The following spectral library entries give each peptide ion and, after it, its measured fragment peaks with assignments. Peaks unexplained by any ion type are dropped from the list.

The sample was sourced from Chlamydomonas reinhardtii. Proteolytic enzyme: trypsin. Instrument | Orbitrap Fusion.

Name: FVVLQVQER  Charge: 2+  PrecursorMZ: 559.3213
m/z 86.097 | int 409 | assignment immonium L/I,
m/z 101.071 | int 107 | assignment immonium Q,
m/z 120.081 | int 882 | assignment immonium F,
m/z 175.119 | int 267 | assignment y1,
m/z 219.149 | int 953 | assignment a2,
m/z 247.144 | int 635 | assignment b2,
m/z 341.216 | int 94 | assignment internal VLQ,
m/z 346.212 | int 140 | assignment b3,
m/z 432.221 | int 90 | assignment y3,
m/z 531.289 | int 249 | assignment y4,
m/z 659.347 | int 549 | assignment y5,
m/z 772.430 | int 672 | assignment y6,
m/z 871.500 | int 1000 | assignment y7
ID confidence: 0.99

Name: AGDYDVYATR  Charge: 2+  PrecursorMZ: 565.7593
m/z 101.071 | int 169 | assignment a2,
m/z 129.066 | int 415 | assignment b2,
m/z 136.076 | int 900 | assignment immonium Y,
m/z 175.118 | int 202 | assignment y1,
m/z 244.092 | int 600 | assignment b3,
m/z 347.203 | int 204 | assignment y3,
m/z 510.263 | int 878 | assignment y4,
m/z 609.334 | int 842 | assignment y5,
m/z 724.362 | int 1000 | assignment y6,
m/z 887.421 | int 400 | assignment y7
ID confidence: 0.99

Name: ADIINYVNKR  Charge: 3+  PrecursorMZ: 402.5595
m/z 136.076 | int 116 | assignment immonium Y,
m/z 159.076 | int 139 | assignment a2,
m/z 175.119 | int 275 | assignment y1,
m/z 397.220 | int 140 | assignment y6^2,
m/z 417.257 | int 174 | assignment y3,
m/z 453.760 | int 559 | assignment y7^2,
m/z 499.299 | int 108 | assignment y4-17,
m/z 510.303 | int 154 | assignment y8^2,
m/z 510.805 | int 162 | assignment y8^2+i,
m/z 516.326 | int 421 | assignment y4,
m/z 679.390 | int 567 | assignment y5,
m/z 793.431 | int 1000 | assignment y6,
m/z 906.516 | int 213 | assignment y7
ID confidence: 0.99

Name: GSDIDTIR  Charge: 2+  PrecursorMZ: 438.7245
m/z 127.050 | int 122 | assignment b2-18,
m/z 158.092 | int 94 | assignment y1-17,
m/z 175.119 | int 298 | assignment y1,
m/z 242.077 | int 476 | assignment b3-18,
m/z 260.087 | int 158 | assignment b3,
m/z 288.202 | int 121 | assignment y2,
m/z 389.250 | int 465 | assignment y3,
m/z 486.268 | int 109 | assignment y4-18,
m/z 504.277 | int 1000 | assignment y4,
m/z 617.363 | int 449 | assignment y5,
m/z 732.388 | int 468 | assignment y6
ID confidence: 0.99

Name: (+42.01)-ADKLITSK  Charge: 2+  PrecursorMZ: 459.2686
m/z 129.102 | int 1000 | assignment y1-18,
m/z 147.113 | int 363 | assignment y1,
m/z 234.145 | int 432 | assignment y2,
m/z 335.192 | int 311 | assignment y3,
m/z 357.176 | int 254 | assignment b3,
m/z 402.745 | int 429 | assignment y7^2,
m/z 448.276 | int 395 | assignment y4,
m/z 450.263 | int 236 | assignment p-18^2,
m/z 470.261 | int 340 | assignment b4,
m/z 561.359 | int 580 | assignment y5,
m/z 804.485 | int 322 | assignment y7
ID confidence: 0.99

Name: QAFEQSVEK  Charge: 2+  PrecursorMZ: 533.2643
m/z 120.081 | int 329 | assignment immonium F,
m/z 129.102 | int 66 | assignment y1-18,
m/z 130.086 | int 62 | assignment y1-17,
m/z 147.113 | int 134 | assignment y1,
m/z 172.108 | int 95 | assignment a2,
m/z 182.092 | int 67 | assignment b2-18,
m/z 183.076 | int 45 | assignment b2-17,
m/z 200.103 | int 95 | assignment b2,
m/z 249.123 | int 42 | assignment internal FE-28,
m/z 258.145 | int 99 | assignment y2-18,
m/z 276.155 | int 120 | assignment y2,
m/z 277.118 | int 104 | assignment internal FE,
m/z 330.145 | int 81 | assignment b3-17,
m/z 375.223 | int 52 | assignment y3,
m/z 405.176 | int 31 | assignment internal FEQ,
m/z 424.710 | int 27 | assignment y7-18^2,
m/z 433.716 | int 102 | assignment y7^2,
m/z 444.243 | int 29 | assignment y4-18,
m/z 458.203 | int 38 | assignment b4-18,
m/z 459.187 | int 32 | assignment b4-17,
m/z 462.256 | int 181 | assignment y4,
m/z 476.214 | int 31 | assignment b4,
m/z 524.259 | int 1000 | assignment p-18^2,
m/z 572.304 | int 38 | assignment y5-18,
m/z 573.287 | int 85 | assignment y5-17,
m/z 586.262 | int 31 | assignment b5-18,
m/z 590.314 | int 192 | assignment y5,
m/z 673.294 | int 43 | assignment b6-18,
m/z 701.348 | int 72 | assignment y6-18,
m/z 719.357 | int 210 | assignment y6,
m/z 866.426 | int 248 | assignment y7,
m/z 901.406 | int 50 | assignment b8-18,
m/z 937.463 | int 71 | assignment y8
ID confidence: 0.99